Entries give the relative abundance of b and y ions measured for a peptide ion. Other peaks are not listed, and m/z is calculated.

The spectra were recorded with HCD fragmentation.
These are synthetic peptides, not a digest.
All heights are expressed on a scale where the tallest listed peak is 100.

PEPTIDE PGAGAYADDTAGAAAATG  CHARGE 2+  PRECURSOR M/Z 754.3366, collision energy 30
177.087 / 67 <y2>
226.119 / 65 <b3>
283.140 / 27 <b4>
354.177 / 47 <b5>
517.241 / 39 <b6>
588.278 / 31 <b7>
703.305 / 31 <b8>
818.332 / 24 <b9>
919.379 / 22 <b10>
1047.438 / 100 <b12>
1118.475 / 65 <b13>
1189.512 / 45 <b14>
1260.549 / 22 <b15>

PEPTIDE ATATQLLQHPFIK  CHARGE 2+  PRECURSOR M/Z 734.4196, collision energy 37
147.113 / 27 <y1>
173.092 / 35 <b2>
244.129 / 4 <b3>
260.197 / 25 <y2>
345.177 / 8 <b4>
407.265 / 17 <y3>
504.318 / 100 <y4>
586.320 / 7 <b6>
641.377 / 15 <y5>
769.436 / 13 <y6>
882.520 / 25 <y7>
995.604 / 22 <y8>
1061.574 / 6 <b10>
1123.662 / 7 <y9>
1224.710 / 10 <y10>

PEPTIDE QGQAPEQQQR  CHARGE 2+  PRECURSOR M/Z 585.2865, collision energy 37
175.119 / 9 <y1>
186.087 / 10 <b2>
303.178 / 7 <y2>
393.199 / 49 <y6^2+>
428.717 / 5 <y7^2+>
431.236 / 10 <y3>
559.295 / 23 <y4>
688.337 / 15 <y5>
785.390 / 100 <y6>
856.427 / 10 <y7>

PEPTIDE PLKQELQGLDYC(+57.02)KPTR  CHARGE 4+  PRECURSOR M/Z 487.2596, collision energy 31
175.119 / 13 <y1>
187.113 / 4 <y3^2+>
211.144 / 10 <b2>
234.152 / 2 <b4^2+>
251.161 / 3 <y4^2+>
276.167 / 6 <y2>
298.674 / 6 <b5^2+>
331.176 / 11 <y5^2+>
339.239 / 5 <b3>
355.216 / 15 <b6^2+>
373.219 / 100 <y3>
412.708 / 41 <y6^2+>
413.205 / 16 <y10^3+>
419.245 / 3 <b7^2+>
447.756 / 2 <b8^2+>
450.899 / 1 <y11^3+>
467.298 / 9 <b4>
470.221 / 26 <y7^2+>
501.314 / 28 <y4>
504.298 / 2 <b9^2+>
526.763 / 11 <y8^2+>
555.274 / 84 <y9^2+>
561.811 / 22 <b10^2+>
579.298 / 23 <y14^3+>
591.306 / 1 <b15^3+>
596.340 / 14 <b5>
616.993 / 16 <y15^3+>
619.303 / 22 <y10^2+>
643.343 / 3 <b11^2+>
661.345 / 23 <y5>
675.845 / 8 <y11^2+>
709.424 / 6 <b6>
740.367 / 6 <y12^2+>
804.396 / 10 <y13^2+>
824.408 / 12 <y6>
837.483 / 3 <b7>
939.435 / 15 <y7>
1052.519 / 2 <y8>
1109.541 / 5 <y9>
1122.615 / 2 <b10>

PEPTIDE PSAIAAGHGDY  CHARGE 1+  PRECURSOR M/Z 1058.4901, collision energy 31
182.081 / 3 <y1>
185.092 / 6 <b2>
256.129 / 34 <b3>
354.130 / 1 <y3>
369.213 / 23 <b4>
440.250 / 25 <b5>
491.188 / 100 <y4>
511.287 / 18 <b6>
548.210 / 74 <y5>
568.309 / 18 <b7>
619.247 / 75 <y6>
690.284 / 70 <y7>
705.368 / 72 <b8>
762.389 / 25 <b9>
803.368 / 16 <y8>
874.405 / 15 <y9>
877.416 / 41 <b10>
961.437 / 8 <y10>